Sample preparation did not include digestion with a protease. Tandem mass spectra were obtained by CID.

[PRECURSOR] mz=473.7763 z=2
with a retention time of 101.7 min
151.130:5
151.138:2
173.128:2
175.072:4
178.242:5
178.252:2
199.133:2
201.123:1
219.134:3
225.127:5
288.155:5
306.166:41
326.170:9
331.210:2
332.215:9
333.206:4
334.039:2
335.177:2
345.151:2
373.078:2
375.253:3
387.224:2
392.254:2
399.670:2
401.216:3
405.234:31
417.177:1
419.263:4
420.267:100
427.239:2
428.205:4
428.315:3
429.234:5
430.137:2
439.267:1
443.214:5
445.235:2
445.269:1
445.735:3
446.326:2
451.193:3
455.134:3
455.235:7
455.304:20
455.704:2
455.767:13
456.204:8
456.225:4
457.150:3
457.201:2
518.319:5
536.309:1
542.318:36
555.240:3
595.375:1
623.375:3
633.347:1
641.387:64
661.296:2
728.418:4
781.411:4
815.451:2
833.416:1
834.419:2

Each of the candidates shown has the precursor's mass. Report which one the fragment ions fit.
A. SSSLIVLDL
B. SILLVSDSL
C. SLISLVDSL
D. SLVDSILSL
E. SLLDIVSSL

E

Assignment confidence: high, 99%
Peak assignments:
b6	641.387
y3	306.166
b5	542.318
y4	405.234
y3-H2O	288.155
y5	518.319
b4	429.234
internal SS	175.072
b7	728.418
b6-H2O	623.375
y2	219.134
b8	815.451
y4-H2O	387.224
a2	173.128
b2	201.123
y6	633.347